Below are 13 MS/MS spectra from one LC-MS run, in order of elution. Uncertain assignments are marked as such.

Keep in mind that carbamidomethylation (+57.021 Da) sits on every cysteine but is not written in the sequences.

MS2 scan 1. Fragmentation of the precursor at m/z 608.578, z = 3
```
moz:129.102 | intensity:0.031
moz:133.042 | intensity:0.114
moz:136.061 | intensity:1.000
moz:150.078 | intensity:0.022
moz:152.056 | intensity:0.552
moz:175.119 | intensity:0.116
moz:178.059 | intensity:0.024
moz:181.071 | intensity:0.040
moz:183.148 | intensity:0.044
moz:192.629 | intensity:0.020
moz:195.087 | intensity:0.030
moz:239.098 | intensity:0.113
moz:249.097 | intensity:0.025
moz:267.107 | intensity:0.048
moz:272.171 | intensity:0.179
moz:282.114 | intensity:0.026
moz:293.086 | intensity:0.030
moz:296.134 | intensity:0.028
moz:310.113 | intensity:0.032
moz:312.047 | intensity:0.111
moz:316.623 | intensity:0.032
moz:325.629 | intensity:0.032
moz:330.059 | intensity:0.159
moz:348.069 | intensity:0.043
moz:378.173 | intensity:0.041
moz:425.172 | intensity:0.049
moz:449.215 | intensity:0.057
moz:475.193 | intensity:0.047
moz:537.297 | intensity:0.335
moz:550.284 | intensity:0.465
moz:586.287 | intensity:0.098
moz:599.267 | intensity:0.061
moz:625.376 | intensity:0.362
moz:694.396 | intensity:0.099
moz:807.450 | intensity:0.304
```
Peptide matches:
* GHTESCSCPLQQS(ph)PR, fairly high
Mods: phosphorylation on S13
Monoisotopic mass: 1822.7128 Da
Matched intensity: 17%
Species: Homo sapiens
Residues the ladder does not order: G1-H2, S5-S13
Marked peaks: 133.042 -> immonium C(cam), 175.119 -> y1, 195.087 -> b2, 272.171 -> y2, 296.134 -> b3, 425.172 -> b4, 807.450 -> y7-H3PO4

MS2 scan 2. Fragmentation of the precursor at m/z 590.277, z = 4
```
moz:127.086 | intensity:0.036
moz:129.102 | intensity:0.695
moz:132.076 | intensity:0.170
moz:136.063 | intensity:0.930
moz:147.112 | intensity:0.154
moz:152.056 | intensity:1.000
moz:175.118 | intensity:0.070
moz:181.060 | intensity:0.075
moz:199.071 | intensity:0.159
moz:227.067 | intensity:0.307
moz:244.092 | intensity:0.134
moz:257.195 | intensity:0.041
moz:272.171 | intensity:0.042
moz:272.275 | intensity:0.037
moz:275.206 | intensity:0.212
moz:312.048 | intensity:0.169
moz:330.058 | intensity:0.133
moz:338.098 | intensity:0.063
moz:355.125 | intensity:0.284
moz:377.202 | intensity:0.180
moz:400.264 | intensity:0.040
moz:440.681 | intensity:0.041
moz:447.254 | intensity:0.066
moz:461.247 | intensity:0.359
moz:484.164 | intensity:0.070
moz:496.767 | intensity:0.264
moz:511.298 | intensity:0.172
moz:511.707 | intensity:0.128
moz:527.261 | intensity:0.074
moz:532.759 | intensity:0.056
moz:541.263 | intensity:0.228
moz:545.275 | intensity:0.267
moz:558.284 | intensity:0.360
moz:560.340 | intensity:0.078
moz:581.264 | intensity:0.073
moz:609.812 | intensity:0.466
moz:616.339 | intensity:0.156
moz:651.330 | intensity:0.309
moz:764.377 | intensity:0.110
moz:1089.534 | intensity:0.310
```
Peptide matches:
* NQEASLGMKT(ph)PEAPAHSEKPR, medium
* NEQASLGMKT(ph)PEAPAHSEKPR, very low
Marked peaks (best match): 175.118 -> y1, 272.171 -> y2, 355.125 -> b3-NH3, 377.202 -> y6++, 400.264 -> y3, 461.247 -> y8++, 496.767 -> y9++, 511.298 -> y4-H2O, 609.812 -> y11++, 616.339 -> y5, 651.330 -> y12-H3PO4++

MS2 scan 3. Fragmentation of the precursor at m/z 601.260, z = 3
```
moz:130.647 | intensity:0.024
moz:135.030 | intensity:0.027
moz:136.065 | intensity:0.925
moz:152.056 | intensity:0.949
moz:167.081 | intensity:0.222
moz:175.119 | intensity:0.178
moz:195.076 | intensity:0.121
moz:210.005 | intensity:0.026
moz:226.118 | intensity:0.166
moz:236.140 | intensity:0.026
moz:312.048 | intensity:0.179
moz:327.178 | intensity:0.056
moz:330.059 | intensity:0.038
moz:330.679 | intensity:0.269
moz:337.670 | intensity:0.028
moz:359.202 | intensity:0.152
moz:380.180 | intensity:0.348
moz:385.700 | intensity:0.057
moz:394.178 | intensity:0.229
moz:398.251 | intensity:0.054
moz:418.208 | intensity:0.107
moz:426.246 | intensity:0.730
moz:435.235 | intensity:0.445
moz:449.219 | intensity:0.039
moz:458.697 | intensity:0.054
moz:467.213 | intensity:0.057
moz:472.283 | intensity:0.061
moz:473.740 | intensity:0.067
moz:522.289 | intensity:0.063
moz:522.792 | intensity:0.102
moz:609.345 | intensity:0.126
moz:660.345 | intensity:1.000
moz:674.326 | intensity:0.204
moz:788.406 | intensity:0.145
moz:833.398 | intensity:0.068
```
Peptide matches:
* RTS(ph)VPS(ph)PEQPQPYR, medium
* RT(ph)SVPS(ph)PEQPQPYR, very low
Species: Homo sapiens
Marked peaks (best match): 175.119 -> y1, 226.118 -> internal QP, 327.178 -> b3-H3PO4, 330.679 -> y5++, 394.178 -> b7-H3PO4++, 418.208 -> y3-NH3, 426.246 -> b4-H3PO4, 435.235 -> y3, 458.697 -> b8-H3PO4++, 660.345 -> y5, 788.406 -> y6

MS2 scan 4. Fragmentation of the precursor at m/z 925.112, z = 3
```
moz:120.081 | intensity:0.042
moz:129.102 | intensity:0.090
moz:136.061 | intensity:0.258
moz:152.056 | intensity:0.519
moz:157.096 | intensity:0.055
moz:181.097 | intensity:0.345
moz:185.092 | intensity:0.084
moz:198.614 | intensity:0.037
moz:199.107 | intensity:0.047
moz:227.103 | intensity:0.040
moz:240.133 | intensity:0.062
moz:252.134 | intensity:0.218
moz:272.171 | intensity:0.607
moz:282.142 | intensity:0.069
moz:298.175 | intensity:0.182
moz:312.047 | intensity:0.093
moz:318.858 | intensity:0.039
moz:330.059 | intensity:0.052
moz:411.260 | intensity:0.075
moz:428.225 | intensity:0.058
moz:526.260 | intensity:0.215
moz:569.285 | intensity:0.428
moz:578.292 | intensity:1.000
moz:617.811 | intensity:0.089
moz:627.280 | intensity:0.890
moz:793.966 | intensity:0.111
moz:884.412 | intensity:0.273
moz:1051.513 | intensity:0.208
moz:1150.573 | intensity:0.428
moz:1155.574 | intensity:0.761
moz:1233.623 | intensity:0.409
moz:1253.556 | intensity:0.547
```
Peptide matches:
* SPLLSASHSGNVTPTAPPYLQESS(ph)PR, medium
* SPLLSASHSGNVTPTAPPYLQES(ph)SPR, very low
Species: Homo sapiens
Marked peaks (best match): 157.096 -> a2, 181.097 -> internal TP-H2O, 185.092 -> b2, 199.107 -> internal TP, 272.171 -> y2, 298.175 -> b3, 411.260 -> b4, 428.225 -> y4-H3PO4, 526.260 -> b11++, 578.292 -> y10-H3PO4++, 617.811 -> b13-NH3++, 627.280 -> y10++, 1051.513 -> b11, 1150.573 -> b12, 1155.574 -> y10-H3PO4, 1233.623 -> b13-H2O, 1253.556 -> y10

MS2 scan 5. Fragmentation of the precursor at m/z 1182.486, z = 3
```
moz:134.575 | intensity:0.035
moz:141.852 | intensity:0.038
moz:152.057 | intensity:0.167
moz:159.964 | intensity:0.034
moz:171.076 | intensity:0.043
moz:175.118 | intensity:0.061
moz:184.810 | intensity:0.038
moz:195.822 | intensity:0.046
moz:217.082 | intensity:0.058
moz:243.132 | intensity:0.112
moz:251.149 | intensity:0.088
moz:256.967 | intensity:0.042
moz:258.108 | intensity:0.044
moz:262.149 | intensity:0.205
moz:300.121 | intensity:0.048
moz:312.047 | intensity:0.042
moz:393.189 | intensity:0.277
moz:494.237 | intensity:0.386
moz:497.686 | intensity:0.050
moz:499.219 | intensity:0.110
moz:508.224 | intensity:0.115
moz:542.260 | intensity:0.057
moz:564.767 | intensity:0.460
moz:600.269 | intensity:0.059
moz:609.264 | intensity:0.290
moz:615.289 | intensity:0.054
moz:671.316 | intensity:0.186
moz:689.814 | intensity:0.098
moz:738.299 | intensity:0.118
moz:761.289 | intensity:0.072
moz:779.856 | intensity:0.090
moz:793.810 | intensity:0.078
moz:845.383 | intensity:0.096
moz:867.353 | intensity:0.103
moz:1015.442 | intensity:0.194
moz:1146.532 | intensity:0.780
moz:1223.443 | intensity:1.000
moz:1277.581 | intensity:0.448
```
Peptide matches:
* HLAGYESSSTLMTSELESTSLGDS(ph)DEEDTMSR, fairly high
Mods: phosphorylation on S24
Monoisotopic mass: 3544.4382 Da
Matched intensity: 82%
Species: Homo sapiens
Residues the ladder does not order: H1-L2, A3-E6, S9-L11, S14-D25
Marked peaks: 175.118 -> y1, 217.082 -> internal ES, 243.132 -> internal EL, 251.149 -> b2, 262.149 -> y2, 393.189 -> y3, 494.237 -> y4, 508.224 -> b10-H2O++, 564.767 -> b11-H2O++, 609.264 -> y5, 671.316 -> b6, 689.814 -> b13++, 738.299 -> y6, 845.383 -> b8, 867.353 -> y7, 1015.442 -> b10-H2O, 1146.532 -> b11, 1223.443 -> y11-H3PO4, 1277.581 -> b12

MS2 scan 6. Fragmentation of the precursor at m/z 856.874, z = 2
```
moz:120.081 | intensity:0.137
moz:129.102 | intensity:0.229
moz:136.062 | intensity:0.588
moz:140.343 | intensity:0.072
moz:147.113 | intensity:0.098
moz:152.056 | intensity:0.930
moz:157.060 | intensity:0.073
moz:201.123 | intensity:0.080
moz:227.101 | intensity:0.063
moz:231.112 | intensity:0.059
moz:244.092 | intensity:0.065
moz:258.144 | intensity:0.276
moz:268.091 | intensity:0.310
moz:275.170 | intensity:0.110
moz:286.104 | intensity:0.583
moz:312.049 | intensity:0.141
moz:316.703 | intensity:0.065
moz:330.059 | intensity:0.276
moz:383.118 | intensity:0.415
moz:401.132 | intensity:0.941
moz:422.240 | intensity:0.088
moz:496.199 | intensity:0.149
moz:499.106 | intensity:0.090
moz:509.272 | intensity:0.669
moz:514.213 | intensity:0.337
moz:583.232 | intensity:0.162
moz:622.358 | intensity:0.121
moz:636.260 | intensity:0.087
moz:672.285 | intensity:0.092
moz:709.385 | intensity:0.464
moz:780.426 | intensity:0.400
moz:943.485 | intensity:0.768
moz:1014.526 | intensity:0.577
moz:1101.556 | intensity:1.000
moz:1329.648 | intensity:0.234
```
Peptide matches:
* SS(ph)EDLSAYASISFQK, low
* S(ph)SEDLSAYASISFQK, low
Species: Homo sapiens
Marked peaks (best match): 120.081 -> immonium F, 129.102 -> y1-H2O, 147.113 -> y1, 157.060 -> b2-H3PO4, 201.123 -> internal LS, 258.144 -> y2-NH3, 275.170 -> y2, 286.104 -> b3-H3PO4, 401.132 -> b4-H3PO4, 422.240 -> y3, 499.106 -> b4, 509.272 -> y4, 514.213 -> b5-H3PO4, 622.358 -> y5, 672.285 -> b7-H3PO4, 709.385 -> y6, 780.426 -> y7, 943.485 -> y8, 1014.526 -> y9, 1101.556 -> y10

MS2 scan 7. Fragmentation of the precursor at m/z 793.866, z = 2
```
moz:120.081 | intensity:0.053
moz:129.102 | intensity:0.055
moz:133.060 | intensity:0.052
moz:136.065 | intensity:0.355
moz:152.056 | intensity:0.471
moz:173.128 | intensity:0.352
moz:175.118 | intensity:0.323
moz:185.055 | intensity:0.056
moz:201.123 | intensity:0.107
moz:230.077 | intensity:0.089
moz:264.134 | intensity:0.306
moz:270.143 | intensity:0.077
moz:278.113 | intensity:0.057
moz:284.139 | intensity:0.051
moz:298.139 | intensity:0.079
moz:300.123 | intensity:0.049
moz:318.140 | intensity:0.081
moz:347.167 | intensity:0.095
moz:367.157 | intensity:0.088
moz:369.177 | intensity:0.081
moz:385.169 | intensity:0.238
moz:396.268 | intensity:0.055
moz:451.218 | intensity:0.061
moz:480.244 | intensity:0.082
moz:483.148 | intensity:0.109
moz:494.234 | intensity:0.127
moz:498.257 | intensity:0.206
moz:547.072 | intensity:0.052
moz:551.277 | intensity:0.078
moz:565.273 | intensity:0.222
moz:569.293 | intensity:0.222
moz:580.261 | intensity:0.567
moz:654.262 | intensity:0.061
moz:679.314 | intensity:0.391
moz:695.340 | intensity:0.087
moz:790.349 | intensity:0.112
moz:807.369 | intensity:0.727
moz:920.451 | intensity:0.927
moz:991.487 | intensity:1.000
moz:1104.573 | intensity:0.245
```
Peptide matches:
* TVS(ph)DLALQNAFGDR, fairly high
* T(ph)VSDLALQNAFGDR, very low
Mods: phosphorylation on S3
Monoisotopic mass: 1585.7138 Da
Matched intensity: 66%
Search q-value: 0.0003
Species: Homo sapiens
Residues the ladder does not order: T1-V2, S3-D4, G12-D13
Marked peaks (best match): 120.081 -> immonium F, 173.128 -> a2, 175.118 -> y1, 201.123 -> b2, 270.143 -> b3-H3PO4, 347.167 -> y3, 385.169 -> b4-H3PO4, 483.148 -> b4, 494.234 -> y4, 498.257 -> b5-H3PO4, 565.273 -> y5, 569.293 -> b6-H3PO4, 679.314 -> y6, 790.349 -> y7-NH3, 807.369 -> y7, 920.451 -> y8, 991.487 -> y9, 1104.573 -> y10

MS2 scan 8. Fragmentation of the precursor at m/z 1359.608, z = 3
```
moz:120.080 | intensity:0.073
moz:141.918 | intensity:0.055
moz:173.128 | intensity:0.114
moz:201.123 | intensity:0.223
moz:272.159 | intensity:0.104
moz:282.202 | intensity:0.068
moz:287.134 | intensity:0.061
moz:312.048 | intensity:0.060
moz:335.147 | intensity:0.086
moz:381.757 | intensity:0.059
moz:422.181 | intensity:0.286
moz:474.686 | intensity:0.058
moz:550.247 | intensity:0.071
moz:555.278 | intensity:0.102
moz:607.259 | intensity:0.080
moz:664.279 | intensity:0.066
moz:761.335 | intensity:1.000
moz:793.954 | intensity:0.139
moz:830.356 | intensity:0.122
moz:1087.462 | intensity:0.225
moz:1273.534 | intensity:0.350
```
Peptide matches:
* SLASQPTELNSEVLEQSQQSTSLTFGEGAES(ph)PGGQSCR, fairly high
Mods: phosphorylation on S31
Monoisotopic mass: 4075.7954 Da
Matched intensity: 87%
Species: Homo sapiens
Residues the ladder does not order: S1-L2, S4-S31, C37-R38
Marked peaks: 120.080 -> immonium F, 173.128 -> a2, 201.123 -> b2, 272.159 -> b3, 287.134 -> internal ASQ, 335.147 -> y2, 422.181 -> y3, 550.247 -> y4, 555.278 -> internal PTELN, 607.259 -> y5, 664.279 -> y6, 761.335 -> y7, 830.356 -> y8-H3PO4, 1087.462 -> y11-H3PO4, 1273.534 -> y13-H3PO4

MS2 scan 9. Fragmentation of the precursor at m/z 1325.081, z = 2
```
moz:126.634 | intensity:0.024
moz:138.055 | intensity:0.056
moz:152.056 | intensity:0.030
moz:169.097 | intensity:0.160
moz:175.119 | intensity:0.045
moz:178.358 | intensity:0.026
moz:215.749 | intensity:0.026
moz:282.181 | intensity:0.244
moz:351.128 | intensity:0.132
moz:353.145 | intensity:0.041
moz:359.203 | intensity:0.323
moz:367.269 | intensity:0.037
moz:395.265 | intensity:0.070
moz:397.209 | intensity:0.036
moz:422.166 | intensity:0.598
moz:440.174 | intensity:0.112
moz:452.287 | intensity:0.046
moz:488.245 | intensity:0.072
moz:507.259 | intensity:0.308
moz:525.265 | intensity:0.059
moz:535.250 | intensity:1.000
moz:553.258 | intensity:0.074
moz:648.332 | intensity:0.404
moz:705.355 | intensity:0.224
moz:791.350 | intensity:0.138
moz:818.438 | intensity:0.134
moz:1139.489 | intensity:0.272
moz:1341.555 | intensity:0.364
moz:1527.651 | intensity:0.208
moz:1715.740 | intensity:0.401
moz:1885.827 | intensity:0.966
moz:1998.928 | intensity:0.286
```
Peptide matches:
* S(ph)SDPALIGLSTSVSDSNFSSEEPSR, medium
* SS(ph)DPALIGLSTSVSDSNFSSEEPSR, very low
Species: Homo sapiens
Marked peaks (best match): 169.097 -> internal PA, 175.119 -> y1, 282.181 -> internal PAL, 359.203 -> y3, 395.265 -> internal PALI, 397.209 -> internal DPAL, 440.174 -> b5-H3PO4, 452.287 -> internal PALIG, 488.245 -> y4, 553.258 -> b6-H3PO4, 791.350 -> y7, 1139.489 -> y10, 1341.555 -> y12, 1527.651 -> y14, 1715.740 -> y16, 1885.827 -> y18, 1998.928 -> y19

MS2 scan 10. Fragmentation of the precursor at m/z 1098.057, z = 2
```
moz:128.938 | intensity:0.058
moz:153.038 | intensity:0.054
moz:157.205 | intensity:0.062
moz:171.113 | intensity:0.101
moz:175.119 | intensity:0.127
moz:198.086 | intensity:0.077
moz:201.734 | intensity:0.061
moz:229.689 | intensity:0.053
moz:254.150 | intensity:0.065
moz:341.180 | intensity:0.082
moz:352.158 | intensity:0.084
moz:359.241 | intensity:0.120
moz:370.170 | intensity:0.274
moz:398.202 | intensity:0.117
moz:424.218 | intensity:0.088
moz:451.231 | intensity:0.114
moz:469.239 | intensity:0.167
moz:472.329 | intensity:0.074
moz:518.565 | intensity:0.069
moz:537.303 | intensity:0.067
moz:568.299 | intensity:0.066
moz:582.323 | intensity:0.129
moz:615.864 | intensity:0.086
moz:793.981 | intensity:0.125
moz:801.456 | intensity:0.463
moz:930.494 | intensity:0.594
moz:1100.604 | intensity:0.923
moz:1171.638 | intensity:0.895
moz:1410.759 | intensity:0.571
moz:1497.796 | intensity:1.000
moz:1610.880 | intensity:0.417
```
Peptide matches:
* AGSATVLSGS(ph)IAGLEGGSQLALR, fairly high
Mods: phosphorylation on S10
Monoisotopic mass: 2194.0995 Da
Matched intensity: 83%
Species: Homo sapiens
Residues the ladder does not order: A1-I11, G13-L14, G16-Q19, A21-L22
Marked peaks: 171.113 -> internal GL, 175.119 -> y1, 198.086 -> b3-H2O, 359.241 -> y3, 370.170 -> b5-H2O, 469.239 -> b6-H2O, 472.329 -> y4, 582.323 -> b7-H2O, 801.456 -> y8, 930.494 -> y9, 1100.604 -> y11, 1171.638 -> y12, 1410.759 -> y15-H3PO4, 1497.796 -> y16-H3PO4, 1610.880 -> y17-H3PO4

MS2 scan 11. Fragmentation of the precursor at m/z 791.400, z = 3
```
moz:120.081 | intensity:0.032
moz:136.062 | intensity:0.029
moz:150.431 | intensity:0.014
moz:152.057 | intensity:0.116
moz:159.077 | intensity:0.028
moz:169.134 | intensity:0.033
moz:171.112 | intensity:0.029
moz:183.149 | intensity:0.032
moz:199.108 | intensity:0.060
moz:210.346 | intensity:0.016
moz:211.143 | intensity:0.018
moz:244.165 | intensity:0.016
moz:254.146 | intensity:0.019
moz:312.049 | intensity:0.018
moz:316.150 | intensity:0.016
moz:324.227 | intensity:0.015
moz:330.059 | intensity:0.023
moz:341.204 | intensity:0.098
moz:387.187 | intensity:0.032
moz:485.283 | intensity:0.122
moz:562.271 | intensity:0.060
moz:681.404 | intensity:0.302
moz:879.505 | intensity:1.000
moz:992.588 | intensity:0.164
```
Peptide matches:
* ASLDSAGGSGSS(ph)PILLPTPVVGGPR, low
* ASLDSAGGSGS(ph)SPILLPTPVVGGPR, very low
* ASLDSAGGS(ph)GSSPILLPTPVVGGPR, very low
* ASLDS(ph)AGGSGSSPILLPTPVVGGPR, very low
Species: Homo sapiens
Marked peaks (best match): 159.077 -> b2, 171.112 -> internal PT-CO, 183.149 -> internal PI-CO, 199.108 -> internal PT, 211.143 -> internal PI, 244.165 -> a3, 316.150 -> internal SLD, 324.227 -> internal PIL, 341.204 -> y7++, 387.187 -> b4, 485.283 -> y5, 681.404 -> y7, 879.505 -> y9, 992.588 -> y10

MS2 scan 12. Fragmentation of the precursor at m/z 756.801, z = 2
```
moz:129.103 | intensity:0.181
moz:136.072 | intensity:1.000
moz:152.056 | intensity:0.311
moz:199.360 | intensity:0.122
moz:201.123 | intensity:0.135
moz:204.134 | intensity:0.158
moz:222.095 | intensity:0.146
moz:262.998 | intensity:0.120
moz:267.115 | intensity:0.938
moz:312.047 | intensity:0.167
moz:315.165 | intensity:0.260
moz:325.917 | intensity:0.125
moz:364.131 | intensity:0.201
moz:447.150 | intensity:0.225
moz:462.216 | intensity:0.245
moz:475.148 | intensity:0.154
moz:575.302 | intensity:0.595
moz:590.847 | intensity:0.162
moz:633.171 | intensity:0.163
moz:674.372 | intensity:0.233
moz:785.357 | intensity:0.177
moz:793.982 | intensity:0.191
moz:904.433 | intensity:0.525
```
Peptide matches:
* MYS(ph)FDDVLEEGK, high
Mods: phosphorylation on S3
Monoisotopic mass: 1511.5891 Da
Matched intensity: 51%
Species: Homo sapiens
Residues the ladder does not order: M1-F4, G11-K12
Marked peaks: 129.103 -> y1-H2O, 204.134 -> y2, 267.115 -> a2, 315.165 -> y3-H2O, 364.131 -> b3-H3PO4, 462.216 -> y4, 575.302 -> y5, 674.372 -> y6, 904.433 -> y8

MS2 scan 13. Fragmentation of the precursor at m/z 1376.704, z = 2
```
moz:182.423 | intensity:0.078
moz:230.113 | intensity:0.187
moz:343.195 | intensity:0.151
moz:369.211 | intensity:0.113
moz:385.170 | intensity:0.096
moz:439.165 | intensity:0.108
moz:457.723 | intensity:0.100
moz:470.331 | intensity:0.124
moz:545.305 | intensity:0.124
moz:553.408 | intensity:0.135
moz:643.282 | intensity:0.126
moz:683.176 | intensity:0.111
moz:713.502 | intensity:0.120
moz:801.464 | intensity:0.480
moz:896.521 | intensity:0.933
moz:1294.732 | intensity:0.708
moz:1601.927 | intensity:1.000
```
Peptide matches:
* TQLWAS(ph)EPGTPPLPTSLPSQNPILK, low
* TQLWASEPGT(ph)PPLPTSLPSQNPILK, very low
Species: Homo sapiens
Marked peaks (best match): 230.113 -> b2, 343.195 -> b3, 385.170 -> internal EPGT, 470.331 -> y4, 801.464 -> y15++, 896.521 -> y8, 1294.732 -> y12, 1601.927 -> y15

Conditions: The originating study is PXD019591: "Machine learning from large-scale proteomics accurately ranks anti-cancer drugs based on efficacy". Species: Homo sapiens. The sample: material: cancer cell line. The digest was prepared with trypsin. Acquisition was done on Q Exactive Plus.